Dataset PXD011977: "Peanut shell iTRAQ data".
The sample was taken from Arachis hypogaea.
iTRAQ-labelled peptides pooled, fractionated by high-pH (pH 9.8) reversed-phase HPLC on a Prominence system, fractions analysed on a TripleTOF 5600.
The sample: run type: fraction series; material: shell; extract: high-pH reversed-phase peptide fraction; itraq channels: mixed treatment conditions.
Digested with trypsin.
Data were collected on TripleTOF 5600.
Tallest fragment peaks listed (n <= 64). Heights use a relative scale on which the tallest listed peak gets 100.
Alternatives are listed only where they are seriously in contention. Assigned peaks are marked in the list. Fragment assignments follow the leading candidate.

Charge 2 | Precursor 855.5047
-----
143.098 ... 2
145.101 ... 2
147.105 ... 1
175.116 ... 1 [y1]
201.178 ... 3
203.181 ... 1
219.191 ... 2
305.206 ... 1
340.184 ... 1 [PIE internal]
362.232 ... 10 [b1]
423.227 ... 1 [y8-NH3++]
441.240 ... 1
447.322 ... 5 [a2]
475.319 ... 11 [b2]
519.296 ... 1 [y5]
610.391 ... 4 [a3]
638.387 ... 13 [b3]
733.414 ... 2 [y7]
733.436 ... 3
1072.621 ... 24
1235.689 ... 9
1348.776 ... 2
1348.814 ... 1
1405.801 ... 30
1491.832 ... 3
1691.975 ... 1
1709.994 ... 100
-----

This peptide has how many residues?
13 amino acid residues.

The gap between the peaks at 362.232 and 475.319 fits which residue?
A residue mass of 113.084, that of leucine or isoleucine (L/I), matches the observed gap of 113.087.

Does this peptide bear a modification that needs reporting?
Affirmative: an iTRAQ 8-plex tag on the N-terminus.

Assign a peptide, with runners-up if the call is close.
[+304.2054]-GLYPIETISTVGR
Confidence: very high